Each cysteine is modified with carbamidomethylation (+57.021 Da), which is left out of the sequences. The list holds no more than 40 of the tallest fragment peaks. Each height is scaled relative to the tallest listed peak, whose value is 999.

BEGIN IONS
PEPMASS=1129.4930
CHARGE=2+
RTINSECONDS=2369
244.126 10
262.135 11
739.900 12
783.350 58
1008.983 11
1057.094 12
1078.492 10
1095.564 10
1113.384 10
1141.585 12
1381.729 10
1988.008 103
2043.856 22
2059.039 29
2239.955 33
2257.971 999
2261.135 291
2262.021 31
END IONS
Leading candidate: VDAVDDHWDQFESFAAYDK - 60%
Precursor neutral mass: 2256.971 Da
Fragment matches:
262.135: y2
2043.856: y17
244.126: y2-H2O
2257.971: p

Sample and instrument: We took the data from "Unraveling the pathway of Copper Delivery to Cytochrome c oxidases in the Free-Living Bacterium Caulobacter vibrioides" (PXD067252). Sampled organism(s): Caulobacter vibrioides NA1000. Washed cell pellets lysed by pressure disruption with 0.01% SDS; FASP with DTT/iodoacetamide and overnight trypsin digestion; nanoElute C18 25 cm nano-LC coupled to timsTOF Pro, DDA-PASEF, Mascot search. Sample conditions: strain: NA1000; material: whole cells. Digest: trypsin. Measured on timsTOF Pro.